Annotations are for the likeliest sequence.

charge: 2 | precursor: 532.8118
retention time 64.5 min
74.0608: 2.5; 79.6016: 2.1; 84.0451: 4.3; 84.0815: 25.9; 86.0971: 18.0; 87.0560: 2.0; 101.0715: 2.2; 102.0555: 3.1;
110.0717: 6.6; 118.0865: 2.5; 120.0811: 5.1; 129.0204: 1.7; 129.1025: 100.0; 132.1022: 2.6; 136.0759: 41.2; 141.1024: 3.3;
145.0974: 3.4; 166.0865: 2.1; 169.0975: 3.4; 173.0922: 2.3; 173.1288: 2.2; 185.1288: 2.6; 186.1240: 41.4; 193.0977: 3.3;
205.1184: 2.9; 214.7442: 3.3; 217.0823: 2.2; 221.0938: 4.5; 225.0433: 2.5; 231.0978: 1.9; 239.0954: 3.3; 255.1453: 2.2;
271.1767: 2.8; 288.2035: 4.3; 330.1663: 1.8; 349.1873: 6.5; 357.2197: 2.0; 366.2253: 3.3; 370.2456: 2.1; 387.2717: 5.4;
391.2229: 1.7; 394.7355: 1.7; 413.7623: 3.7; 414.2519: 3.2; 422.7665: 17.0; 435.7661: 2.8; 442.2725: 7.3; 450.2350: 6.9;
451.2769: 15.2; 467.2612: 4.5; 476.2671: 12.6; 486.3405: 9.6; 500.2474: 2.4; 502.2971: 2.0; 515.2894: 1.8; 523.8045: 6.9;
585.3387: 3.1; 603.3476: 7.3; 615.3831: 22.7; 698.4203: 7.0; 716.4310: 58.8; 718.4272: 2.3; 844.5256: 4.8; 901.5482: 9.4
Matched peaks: 132.1022 is y1 | 288.2035 is y2 | 387.2717 is y3 | 486.3405 is y4 | 615.3831 is y5 | 716.4310 is y6 | 844.5256 is y7 | 422.7665 is y7^2 | 901.5482 is y8 | 451.2769 is y8^2 | 221.0938 is b2 | 349.1873 is b3 | 450.2350 is b4 | 467.2612 is b8^2 | 271.1767 is y2-NH3 | 370.2456 is y3-NH3 | 698.4203 is y6-H2O | 413.7623 is y7-H2O^2 | 414.2519 is y7-NH3^2 | 442.2725 is y8-H2O^2 | 193.0977 is a2 | 523.8045 is parent-H2O^2 | 186.1240 is internal GK | 231.0978 is internal TE | 330.1663 is internal TEV | 74.0608 is imm(T) | 84.0451 is imm(E-H2O) | 84.0815 is imm(K-NH3) | 86.0971 is imm(L/I) | 102.0555 is imm(E) | 136.0759 is imm(Y)
Rank 1: YGKTEVVRL
Conf.: very high
Mods: none | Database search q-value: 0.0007 | Protein match: Caskin-2 (CASKIN2, Q8WXE0) | Protein's organism: Homo sapiens | Neutral mass: 1063.609 Da | Order taken from the database: none

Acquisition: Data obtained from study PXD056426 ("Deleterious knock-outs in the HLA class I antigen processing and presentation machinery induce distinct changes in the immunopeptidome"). The sample under study is from Homo sapiens. Sample details: strain: HAP1; material: cultured cells; extract: HLA class I immunopeptides (W6/32 immunoprecipitation). The peptides were measured without protease digestion. Precursors were fragmented using HCD; instrument: Q Exactive HF.